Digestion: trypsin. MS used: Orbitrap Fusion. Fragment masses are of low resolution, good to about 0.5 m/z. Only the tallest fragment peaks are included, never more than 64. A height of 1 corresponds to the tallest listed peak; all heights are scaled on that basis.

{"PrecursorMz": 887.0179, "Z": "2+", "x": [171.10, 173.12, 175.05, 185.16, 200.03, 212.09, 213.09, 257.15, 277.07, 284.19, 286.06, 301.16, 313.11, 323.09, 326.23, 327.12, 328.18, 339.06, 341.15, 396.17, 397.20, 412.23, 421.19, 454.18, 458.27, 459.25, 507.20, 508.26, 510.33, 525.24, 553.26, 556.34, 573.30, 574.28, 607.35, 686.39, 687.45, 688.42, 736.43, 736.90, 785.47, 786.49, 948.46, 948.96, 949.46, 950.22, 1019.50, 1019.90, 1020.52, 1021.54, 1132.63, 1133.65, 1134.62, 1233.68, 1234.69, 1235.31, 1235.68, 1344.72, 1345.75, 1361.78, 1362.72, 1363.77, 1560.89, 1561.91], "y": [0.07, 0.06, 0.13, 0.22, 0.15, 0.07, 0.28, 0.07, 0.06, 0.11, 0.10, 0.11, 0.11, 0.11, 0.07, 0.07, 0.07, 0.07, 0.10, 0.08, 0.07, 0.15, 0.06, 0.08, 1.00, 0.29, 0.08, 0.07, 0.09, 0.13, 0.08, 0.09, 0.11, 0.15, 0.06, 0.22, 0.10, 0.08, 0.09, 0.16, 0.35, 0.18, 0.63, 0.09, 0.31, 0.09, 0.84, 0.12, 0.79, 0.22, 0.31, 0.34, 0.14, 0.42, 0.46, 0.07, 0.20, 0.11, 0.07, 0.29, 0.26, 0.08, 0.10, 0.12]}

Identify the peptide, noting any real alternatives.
{"LVAQQTLAYVLDGILR": 0.99}

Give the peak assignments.
175.05 [y1]; 185.16 [a2]; 213.09 [b2]; 284.19 [b3]; 412.23 [b4]; 458.27 [y4]; 459.25 [y4 13C]; 510.33 [y9²⁺]; 556.34 [y5-NH3]; 573.30 [y5]; 686.39 [y6]; 687.45 [y6 13C]; 736.43 [b7-H2O]; 785.47 [y7]; 786.49 [y7 13C]; 948.46 [y8]; 1019.50 [y9]; 1132.63 [y10]; 1233.68 [y11]; 1344.72 [y12-NH3 or a13]; 1361.78 [y12]; 1362.72 [y12 13C]; 1560.89 [y14]

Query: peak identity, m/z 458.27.
The ion at m/z 458.27 is y4, corresponding to the last 4 residues (GILR), charge 1+.

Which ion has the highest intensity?
What appears at m/z 458.27 is y4, namely the last 4 residues (GILR), charge 1+.